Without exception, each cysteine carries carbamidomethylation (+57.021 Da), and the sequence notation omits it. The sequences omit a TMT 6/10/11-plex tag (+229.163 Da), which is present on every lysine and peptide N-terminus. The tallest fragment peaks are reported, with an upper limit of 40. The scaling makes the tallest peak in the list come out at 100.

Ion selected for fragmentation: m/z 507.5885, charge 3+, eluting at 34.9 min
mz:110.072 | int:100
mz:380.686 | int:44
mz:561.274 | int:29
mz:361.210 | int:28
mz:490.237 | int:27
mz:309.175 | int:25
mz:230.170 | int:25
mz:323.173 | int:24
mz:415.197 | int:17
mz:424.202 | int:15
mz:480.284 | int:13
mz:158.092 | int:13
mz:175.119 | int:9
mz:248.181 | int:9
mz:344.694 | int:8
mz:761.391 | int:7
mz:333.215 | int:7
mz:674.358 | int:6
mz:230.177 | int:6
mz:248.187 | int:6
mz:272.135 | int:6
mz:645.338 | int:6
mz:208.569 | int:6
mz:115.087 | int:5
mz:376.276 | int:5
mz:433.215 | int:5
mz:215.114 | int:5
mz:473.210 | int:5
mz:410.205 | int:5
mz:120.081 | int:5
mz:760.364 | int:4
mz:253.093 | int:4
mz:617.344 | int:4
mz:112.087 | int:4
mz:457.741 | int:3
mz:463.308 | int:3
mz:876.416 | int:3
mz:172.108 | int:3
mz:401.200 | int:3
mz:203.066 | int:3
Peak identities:
110.072 Imm-H
380.686 b4++
561.274 y7
361.210 b1
490.237 y6
230.170 tag ion
323.173 b3++
424.202 b5++
480.284 a2
158.092 y1-NH3
175.119 y1
761.391 y9
333.215 a1
674.358 y8
272.135 y3-NH3
645.338 b3
433.215 y5
215.114 y2-NH3
473.210 y6-NH3
120.081 Imm-F
760.364 b4
253.093 internal HD
617.344 a3
112.087 Imm-R-NH3
876.416 y10
203.066 internal DS
Proposed sequence: MFHDSLAGGSGGR (0.99)
Modifications: only the fixed ones; Chemical formula: C61[13C]4H102N19[15N]O20S; Calculated monoisotopic mass: 1519.7405 Da; Intensity explained: 79%; Cleavages seen: 8 of 12; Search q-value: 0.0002; Protein: Integrator complex subunit 5 (INTS5, Q6P9B9); Position in protein: 316-328; Neutral mass: 1519.744 Da; Order taken from the database: F2-H3, G9-G12

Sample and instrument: Origin (species): Homo sapiens. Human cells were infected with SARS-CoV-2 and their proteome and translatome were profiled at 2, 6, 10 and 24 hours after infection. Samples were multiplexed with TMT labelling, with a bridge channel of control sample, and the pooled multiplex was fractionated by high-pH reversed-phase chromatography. Sample details: run type: fraction series; material: cells; fraction: 8. Protein digestion was performed with trypsin. Instrument: Q Exactive HF (fragmentation by HCD).